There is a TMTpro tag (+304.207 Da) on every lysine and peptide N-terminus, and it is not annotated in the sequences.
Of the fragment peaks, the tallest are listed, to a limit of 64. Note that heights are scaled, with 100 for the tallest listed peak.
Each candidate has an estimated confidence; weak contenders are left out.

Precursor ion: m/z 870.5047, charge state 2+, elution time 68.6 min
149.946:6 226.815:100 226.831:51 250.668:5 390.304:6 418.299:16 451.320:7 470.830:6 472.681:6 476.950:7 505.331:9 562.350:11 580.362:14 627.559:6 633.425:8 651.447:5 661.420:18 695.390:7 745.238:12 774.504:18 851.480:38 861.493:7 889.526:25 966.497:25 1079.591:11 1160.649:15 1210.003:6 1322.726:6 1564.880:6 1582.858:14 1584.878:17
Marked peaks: y(1) = 451.32 | y(2) = 580.36 | y(3) = 695.39 | y(5) = 851.48 | y(7) = 1079.59 | b(1) = 418.30 | b(2) = 505.33 | b(3) = 562.35 | b(4) = 661.42 | b(5) = 774.50 | b(6) = 889.53 | b(9) = 1160.65 | a(1) = 390.30 | a(4) = 633.43 | precursor-H2O²⁺ = 861.49
Proposed sequence: LSGVLN(deam)GVDEK
Probability correct: 99%
Next best: none
Elemental formula: C64[13C]14H132N14[15N]4O25
Monoisotopic mass: 1738.9962 Da
Precursor mass error: -0.8 ppm
Cleavages seen: 9 of 10
Precursor neutral mass: 1738.995 Da
Residues the ladder does not order: G7-V8

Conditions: Cleavage enzyme: trypsin. Which instrument? Orbitrap Fusion Lumos.